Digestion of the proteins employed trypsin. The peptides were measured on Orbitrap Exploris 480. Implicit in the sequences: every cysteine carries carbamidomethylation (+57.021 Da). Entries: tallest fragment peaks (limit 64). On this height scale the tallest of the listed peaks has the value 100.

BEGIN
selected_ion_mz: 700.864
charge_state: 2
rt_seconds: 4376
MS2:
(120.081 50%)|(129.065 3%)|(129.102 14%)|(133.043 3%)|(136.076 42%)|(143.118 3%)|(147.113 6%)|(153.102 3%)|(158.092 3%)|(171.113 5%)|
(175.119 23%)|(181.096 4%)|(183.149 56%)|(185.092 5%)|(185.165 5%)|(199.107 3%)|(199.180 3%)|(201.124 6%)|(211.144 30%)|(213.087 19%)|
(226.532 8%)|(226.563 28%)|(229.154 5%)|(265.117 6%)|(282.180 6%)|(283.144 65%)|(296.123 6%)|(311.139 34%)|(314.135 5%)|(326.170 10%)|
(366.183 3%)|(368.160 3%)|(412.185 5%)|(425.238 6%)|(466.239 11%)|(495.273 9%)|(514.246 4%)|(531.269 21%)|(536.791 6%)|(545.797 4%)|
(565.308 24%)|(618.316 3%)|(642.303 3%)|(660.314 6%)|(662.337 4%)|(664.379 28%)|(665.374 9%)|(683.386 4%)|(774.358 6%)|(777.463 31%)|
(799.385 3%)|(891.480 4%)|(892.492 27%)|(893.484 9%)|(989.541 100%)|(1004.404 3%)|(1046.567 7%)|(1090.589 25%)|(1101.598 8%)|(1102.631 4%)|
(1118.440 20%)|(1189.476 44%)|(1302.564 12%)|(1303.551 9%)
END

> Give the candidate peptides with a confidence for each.
FYTPDIVVYQR, probability 0.99

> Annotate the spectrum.
175.119 -> y1; 466.239 -> y3; 565.308 -> y4; 664.379 -> y5; 777.463 -> y6; 892.492 -> y7; 989.541 -> y8; 495.273 -> y8++; 1090.589 -> y9; 545.797 -> y9++; 311.139 -> b2; 412.185 -> b3; 158.092 -> y1-NH3; 536.791 -> y9-H2O++; 618.316 -> y10-H2O++; 283.144 -> a2; 171.113 -> internal-TP-CO; 181.096 -> internal-TP-H2O; 185.092 -> internal-PD-CO; 199.107 -> internal-TP; 213.087 -> internal-PD; 265.117 -> internal-YT; 296.123 -> internal-TPD-H2O; 314.135 -> internal-TPD; 326.170 -> internal-PDI; 425.238 -> internal-PDIV; 120.081 -> imm. F; 136.076 -> imm. Y

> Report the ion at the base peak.
Identity of m/z 989.541: y8 - the last 8 residues (PDIVVYQR), charge 1+.

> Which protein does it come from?
ABC-type dipeptide transport system, periplasmic component (Ferpe_0409, H9UAK6), residues 201 to 211.

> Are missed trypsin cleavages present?
No site was missed.

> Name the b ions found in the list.
b2 and b3.